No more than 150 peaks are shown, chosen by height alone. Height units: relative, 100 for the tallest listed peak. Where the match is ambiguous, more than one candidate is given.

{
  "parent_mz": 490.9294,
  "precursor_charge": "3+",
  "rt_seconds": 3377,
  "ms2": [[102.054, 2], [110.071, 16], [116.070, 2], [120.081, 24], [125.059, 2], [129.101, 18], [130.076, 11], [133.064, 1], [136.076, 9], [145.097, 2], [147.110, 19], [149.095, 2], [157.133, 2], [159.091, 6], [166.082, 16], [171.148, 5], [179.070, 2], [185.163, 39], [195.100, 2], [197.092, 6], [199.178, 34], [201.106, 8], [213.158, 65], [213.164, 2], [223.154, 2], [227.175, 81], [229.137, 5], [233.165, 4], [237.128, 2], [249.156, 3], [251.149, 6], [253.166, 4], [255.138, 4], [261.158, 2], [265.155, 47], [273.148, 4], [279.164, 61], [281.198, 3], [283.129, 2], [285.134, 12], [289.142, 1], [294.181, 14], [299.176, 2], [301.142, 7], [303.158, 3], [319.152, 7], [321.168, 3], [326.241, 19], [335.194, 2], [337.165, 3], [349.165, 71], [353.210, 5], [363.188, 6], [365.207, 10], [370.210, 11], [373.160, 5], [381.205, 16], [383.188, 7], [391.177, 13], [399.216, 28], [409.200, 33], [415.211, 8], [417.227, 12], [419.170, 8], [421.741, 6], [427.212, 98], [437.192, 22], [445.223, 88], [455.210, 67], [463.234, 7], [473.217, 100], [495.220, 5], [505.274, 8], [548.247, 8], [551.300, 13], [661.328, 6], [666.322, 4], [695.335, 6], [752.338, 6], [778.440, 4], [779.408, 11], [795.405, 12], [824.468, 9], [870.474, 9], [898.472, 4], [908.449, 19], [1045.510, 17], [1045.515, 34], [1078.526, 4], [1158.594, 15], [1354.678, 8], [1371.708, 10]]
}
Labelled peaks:
- 147.110: y(1) +K
- 294.181: y(2) +F
- 551.300: y(4) +WA
- 666.322: y(5) +D
- 779.408: y(6) +L
- 908.449: y(7) +E
- 1045.510: y(8) +H
- 1158.594: y(9) +L
- 1371.708: y(11) +NV
- 129.101: y(1)-H2O
- 381.205: y(6)-H2O(2+)
- 1354.678: y(11)-NH3
- 197.092: b(2)-NH3
- 102.054: imm. E
- 110.071: imm. H
- 120.081: imm. F
- 159.091: imm. W
Proposed peptide: VNVLHELDWAFK
Posterior probability: 90%
Modifications: none
Error: -0.2 ppm
Residues whose order the peaks leave open: N2-V3, W9-A10

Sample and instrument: Peptides were generated by digestion with trypsin.